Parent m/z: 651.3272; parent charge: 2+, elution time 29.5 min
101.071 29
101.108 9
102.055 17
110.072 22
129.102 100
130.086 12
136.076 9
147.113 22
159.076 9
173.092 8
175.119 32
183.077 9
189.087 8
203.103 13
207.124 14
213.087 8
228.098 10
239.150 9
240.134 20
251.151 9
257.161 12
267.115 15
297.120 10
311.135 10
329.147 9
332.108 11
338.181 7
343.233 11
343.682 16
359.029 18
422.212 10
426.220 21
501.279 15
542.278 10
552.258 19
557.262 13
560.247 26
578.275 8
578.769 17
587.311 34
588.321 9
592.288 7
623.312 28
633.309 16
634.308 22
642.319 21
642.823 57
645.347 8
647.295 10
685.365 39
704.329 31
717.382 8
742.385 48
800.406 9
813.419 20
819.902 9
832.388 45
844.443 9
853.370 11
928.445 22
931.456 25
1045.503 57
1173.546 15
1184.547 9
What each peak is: y(1) = 175.119, y(3) = 426.220, y(4) = 557.262, y(5) = 704.329, y(6) = 832.388, y(7) = 931.456, y(8) = 1045.503, b(2) = 257.161, y(9)-NH3++ = 578.769, b(2)-H2O = 239.150, b(2)-NH3 = 240.134, a(1) = 101.108, precursor-H2O++ = 642.319, Imm-Q = 101.071, Imm-H = 110.072
Top hit: KQNVQFMHNR (0.99)
PTMs: none
Calculated mass: 1300.6459 Da
Mass error: -4.6 ppm
Share of listed intensity explained: 30%
Measured neutral mass: 1300.640 Da
Stretches of unproven order: K1-Q2, H8-N9
Apparently also in the isolation window: ASSEDAGPSPQTR, charge 2, m/z 651.80; its peaks: b(2) = 159.076, y(4) = 501.279, y(6) = 685.365, y(7) = 742.385, y(8) = 813.419, y(9) = 928.445

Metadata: The study's record names Homo sapiens and Mus musculus. Digestion protease: trypsin. Source instrument: Q Exactive.